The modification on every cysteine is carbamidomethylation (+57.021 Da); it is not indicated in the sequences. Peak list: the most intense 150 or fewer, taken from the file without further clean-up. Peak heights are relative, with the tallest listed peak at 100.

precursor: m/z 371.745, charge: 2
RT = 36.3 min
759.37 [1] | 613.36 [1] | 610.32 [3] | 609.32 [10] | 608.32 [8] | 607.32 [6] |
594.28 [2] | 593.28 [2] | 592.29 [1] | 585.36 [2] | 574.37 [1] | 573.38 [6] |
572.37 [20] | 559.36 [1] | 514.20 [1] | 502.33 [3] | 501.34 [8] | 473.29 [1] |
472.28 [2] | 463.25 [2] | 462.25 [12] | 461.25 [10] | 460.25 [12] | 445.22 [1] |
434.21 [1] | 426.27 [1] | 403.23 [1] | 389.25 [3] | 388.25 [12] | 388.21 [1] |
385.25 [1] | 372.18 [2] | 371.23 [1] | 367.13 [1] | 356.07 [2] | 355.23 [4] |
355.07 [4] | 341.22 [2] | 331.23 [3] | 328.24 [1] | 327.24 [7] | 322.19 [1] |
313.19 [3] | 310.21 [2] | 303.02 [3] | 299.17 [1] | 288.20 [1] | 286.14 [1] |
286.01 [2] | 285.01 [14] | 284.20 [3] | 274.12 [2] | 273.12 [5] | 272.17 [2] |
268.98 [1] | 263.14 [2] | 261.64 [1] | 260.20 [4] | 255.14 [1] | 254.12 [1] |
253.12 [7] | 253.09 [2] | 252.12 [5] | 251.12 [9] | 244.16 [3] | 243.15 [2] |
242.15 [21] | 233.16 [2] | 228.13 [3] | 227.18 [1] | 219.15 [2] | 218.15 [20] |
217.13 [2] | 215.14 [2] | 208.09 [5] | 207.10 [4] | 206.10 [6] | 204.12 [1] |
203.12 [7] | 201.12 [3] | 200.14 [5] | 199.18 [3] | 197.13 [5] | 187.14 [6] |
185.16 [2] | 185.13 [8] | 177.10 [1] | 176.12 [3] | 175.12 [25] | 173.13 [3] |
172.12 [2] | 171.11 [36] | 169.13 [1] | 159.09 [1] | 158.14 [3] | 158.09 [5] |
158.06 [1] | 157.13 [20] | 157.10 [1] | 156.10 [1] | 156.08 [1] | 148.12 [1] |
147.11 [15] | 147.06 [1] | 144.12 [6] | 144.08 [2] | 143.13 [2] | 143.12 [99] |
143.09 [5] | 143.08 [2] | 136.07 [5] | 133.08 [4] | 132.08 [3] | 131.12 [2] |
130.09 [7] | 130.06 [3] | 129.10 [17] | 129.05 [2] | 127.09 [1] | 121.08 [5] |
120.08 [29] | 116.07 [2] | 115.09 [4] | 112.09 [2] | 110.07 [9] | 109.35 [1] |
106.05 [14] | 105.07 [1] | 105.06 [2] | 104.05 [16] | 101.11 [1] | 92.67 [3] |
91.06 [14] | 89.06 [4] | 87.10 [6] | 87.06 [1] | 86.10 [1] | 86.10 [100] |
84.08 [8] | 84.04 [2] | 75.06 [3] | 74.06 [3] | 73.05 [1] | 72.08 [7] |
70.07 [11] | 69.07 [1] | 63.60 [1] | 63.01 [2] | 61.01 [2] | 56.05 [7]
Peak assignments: 147.11 y_1 +K, 218.15 y_2 +A, 331.23 y_3 +I, 388.25 y_4 +G, 501.34 y_5 +L, 572.37 y_6 +A, 171.11 b_2 +GL, 242.15 b_3 +A, 355.23 b_4 +L, 129.10 y_1-18, 130.09 y_1-17, 200.14 y_2-18, 201.12 y_2-17, 143.12 a_2, 327.24 a_4, 157.13 internal LA-28, 185.13 internal LA, 284.20 internal LGI, 84.08 Imm-K-17, 86.10 Imm-L/I, 101.11 Imm-K, 87.10 Imm-L/I iso1, 144.12 a_2 iso1, 148.12 y_1 iso1, 158.14 internal LA-28 iso1, 172.12 b_2 iso1, 219.15 y_2 iso1, 243.15 b_3 iso1, 328.24 a_4 iso1, 389.25 y_4 iso1, 573.38 y_6 iso1
Possible sequences:
#1 GLALGIAK: 99%
Calculated monoisotopic mass: 741.4749 Da | Bonds covered: 6 of 7 | Protein: Glutathione synthetase (GSS, P48637) | Protein positions: 187-194 | Protein's organism: Homo sapiens

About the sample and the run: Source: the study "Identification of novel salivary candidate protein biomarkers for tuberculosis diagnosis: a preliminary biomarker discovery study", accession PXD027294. The origin of the sample is Homo sapiens. Sample details: material: saliva. Peptides were produced with trypsin as the protease. Fragmentation: HCD; instrument: Q Exactive.